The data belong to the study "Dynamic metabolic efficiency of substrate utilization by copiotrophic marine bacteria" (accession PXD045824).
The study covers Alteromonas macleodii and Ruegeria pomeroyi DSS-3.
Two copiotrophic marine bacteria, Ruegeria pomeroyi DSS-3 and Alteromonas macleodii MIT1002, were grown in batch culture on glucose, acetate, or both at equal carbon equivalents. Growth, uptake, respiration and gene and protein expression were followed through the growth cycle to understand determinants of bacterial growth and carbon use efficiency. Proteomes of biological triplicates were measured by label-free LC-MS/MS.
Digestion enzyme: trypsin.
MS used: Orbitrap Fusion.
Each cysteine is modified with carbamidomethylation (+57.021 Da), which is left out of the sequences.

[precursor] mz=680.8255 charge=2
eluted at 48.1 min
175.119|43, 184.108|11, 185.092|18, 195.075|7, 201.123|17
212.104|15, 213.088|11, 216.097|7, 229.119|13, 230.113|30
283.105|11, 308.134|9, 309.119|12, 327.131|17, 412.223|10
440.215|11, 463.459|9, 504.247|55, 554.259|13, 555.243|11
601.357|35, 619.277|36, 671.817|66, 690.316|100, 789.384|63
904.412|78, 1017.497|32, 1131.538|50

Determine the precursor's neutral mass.
Neutral mass: 1359.636 Da; formula: (m/z − 1.00728) × 2.

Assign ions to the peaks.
[(175.119, "y(1) +R"), (504.247, "y(5)"), (619.277, "y(6) +D"), (690.316, "y(7) +A"), (789.384, "y(8) +V"), (904.412, "y(9) +D"), (1017.497, "y(10) +L"), (1131.538, "y(11) +N"), (230.113, "b(2) +QT"), (212.104, "b(2)-H2O"), (213.088, "b(2)-NH3"), (327.131, "b(3)-NH3"), (440.215, "b(4)-NH3"), (554.259, "b(5)-H2O"), (555.243, "b(5)-NH3"), (671.817, "p-H2O++"), (201.123, "internal LD-CO"), (216.097, "internal TN"), (229.119, "internal LD")]

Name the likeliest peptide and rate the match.
  QTNLDVADNSGAR	firm

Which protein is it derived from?
Large ribosomal subunit protein uL14 (rplN, Q5LW48, Ruegeria pomeroyi), residues 5 to 17 (shared; other genes: 1).